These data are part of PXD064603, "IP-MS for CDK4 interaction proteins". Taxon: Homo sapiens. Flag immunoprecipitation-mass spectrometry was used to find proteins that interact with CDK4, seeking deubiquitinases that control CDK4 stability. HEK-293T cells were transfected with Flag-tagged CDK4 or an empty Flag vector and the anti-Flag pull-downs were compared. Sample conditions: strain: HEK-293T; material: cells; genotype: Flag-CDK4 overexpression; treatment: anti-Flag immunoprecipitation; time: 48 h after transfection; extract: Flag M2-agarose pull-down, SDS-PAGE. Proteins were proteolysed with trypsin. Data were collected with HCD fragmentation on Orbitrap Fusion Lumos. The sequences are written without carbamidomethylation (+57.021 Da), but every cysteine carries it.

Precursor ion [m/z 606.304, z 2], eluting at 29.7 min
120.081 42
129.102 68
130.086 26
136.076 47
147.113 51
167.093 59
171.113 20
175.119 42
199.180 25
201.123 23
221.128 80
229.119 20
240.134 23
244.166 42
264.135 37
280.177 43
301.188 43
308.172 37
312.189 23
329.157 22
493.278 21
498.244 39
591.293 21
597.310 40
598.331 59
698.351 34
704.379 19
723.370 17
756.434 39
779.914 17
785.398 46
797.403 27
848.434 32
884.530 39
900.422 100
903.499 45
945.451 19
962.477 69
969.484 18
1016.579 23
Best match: (+27.99)-GIIDSTVGEHR 40%
Precursor neutral mass: 1210.593 Da
Peak labels:
120.081 42 ?
129.102 68 ?
130.086 26 ?
136.076 47 ?
147.113 51 ?
167.093 59 ?
171.113 20 a2
175.119 42 y1
199.180 25 ?
201.123 23 ?
221.128 80 ?
229.119 20 ?
240.134 23 ?
244.166 42 ?
264.135 37 ?
280.177 43 ?
301.188 43 ?
308.172 37 ?
312.189 23 b3
329.157 22 ?
493.278 21 ?
498.244 39 y4
591.293 21 ?
597.310 40 y5
598.331 59 ?
698.351 34 y6
704.379 19 ?
723.370 17 ?
756.434 39 ?
779.914 17 ?
785.398 46 y7
797.403 27 ?
848.434 32 ?
884.530 39 ?
900.422 100 b9
903.499 45 ?
945.451 19 ?
962.477 69 ?
969.484 18 ?
1016.579 23 ?